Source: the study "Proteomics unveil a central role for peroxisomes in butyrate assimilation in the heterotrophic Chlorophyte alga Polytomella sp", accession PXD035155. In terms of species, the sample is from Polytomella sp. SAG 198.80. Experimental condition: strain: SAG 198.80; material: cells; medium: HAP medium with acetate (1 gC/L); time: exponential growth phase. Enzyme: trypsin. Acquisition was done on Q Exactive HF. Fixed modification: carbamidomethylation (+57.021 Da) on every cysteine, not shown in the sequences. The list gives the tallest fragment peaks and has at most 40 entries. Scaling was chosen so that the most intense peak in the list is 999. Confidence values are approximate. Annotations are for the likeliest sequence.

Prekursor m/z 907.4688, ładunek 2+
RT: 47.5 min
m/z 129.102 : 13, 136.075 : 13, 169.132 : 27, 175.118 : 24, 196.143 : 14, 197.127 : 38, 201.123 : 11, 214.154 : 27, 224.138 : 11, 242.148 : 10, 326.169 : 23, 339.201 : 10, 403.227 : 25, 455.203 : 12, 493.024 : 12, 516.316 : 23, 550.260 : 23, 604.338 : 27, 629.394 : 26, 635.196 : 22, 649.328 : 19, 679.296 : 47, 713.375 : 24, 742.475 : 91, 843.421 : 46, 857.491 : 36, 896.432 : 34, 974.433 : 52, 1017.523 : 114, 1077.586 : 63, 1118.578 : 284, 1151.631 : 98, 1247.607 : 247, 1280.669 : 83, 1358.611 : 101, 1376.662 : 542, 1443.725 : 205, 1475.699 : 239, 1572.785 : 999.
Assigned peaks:
175.118,y1 +R
403.227,y3 +LD
516.316,y4 +I
629.394,y5 +L
742.475,y6 +L
857.491,y7 +D
1017.523,y8 +C
1118.578,y9 +T
1247.607,y10 +E
1376.662,y11 +E
1572.785,y13 +PV
242.148,b2 +QL
339.201,b3 +P
224.138,b2-H2O
214.154,a2
169.132,internal PV-CO
197.127,internal PV
326.169,internal PVE
Peptide: QLPVEETCDLLILDR
Conf.: 99%
Runners-up: nothing close
PTMs: only the fixed ones | Chemical formula: C78H132N20O27S | Theoretical neutral mass: 1812.9292 Da | Error: -3.4 ppm | Explained intensity: 69% | Bonds covered: 12 of 14 | Protein: Uncharacterized protein (PPAR00522_LOCUS1545, A0A7S0UQ57) | Location: 239-253 | Precursor neutral mass: 1812.923 Da | Order not fixed by the main ion series: Q1-L2, L13-D14